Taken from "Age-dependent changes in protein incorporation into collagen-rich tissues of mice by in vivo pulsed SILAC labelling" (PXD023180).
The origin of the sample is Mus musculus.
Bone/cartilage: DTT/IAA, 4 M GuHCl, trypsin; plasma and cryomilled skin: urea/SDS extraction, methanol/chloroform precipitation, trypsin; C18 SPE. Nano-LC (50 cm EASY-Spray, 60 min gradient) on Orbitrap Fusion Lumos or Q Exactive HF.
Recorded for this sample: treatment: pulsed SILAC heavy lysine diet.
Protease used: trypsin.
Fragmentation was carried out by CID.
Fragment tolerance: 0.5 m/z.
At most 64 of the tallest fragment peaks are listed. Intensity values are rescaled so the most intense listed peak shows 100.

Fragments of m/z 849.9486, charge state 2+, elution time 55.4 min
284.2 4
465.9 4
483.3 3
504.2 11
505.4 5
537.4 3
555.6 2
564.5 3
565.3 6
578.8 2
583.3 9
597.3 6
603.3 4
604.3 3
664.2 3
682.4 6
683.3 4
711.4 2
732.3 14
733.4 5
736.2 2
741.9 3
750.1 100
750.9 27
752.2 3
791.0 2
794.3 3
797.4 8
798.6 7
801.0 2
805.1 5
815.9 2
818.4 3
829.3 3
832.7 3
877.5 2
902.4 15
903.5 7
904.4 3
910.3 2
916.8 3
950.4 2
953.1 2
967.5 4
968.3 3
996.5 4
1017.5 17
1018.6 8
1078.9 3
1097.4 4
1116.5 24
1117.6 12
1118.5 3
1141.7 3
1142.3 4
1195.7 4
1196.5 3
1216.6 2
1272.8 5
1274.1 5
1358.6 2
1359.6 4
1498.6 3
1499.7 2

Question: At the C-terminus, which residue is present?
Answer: Lysine (K).

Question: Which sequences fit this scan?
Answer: SLPEGVVDGIEVYSTK[Label:13C(6)] (99%)

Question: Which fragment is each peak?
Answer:
750.1	y14^2
1116.5	y10
1017.5	y9
902.4	y8
732.3	y6
1117.6	y10+i
504.2	y4
583.3	b6
797.4	b8
1018.6	y9+i
903.5	y8+i
682.4	b7
565.3	b6-18
1272.8	y12
733.4	y6+i
967.5	b10
603.3	y5
1195.7	b12
683.3	b7+i
1196.5	b12+i
664.2	b7-18
1498.6	y14
1358.6	b13
1499.7	y14+i

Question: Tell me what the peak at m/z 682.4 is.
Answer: You are looking at b7 at m/z 682.4, which corresponds to the first 7 residues (SLPEGVV), charge 1+.

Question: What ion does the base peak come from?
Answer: m/z 750.1 represents y14^2, namely the last 14 residues (PEGVVDGIEVYSTK), charge 2+.

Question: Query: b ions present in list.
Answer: b6, b7, b8, b10, b12 and b13.

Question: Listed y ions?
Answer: y4, y5, y6, y8, y9, y10, y12 and y14.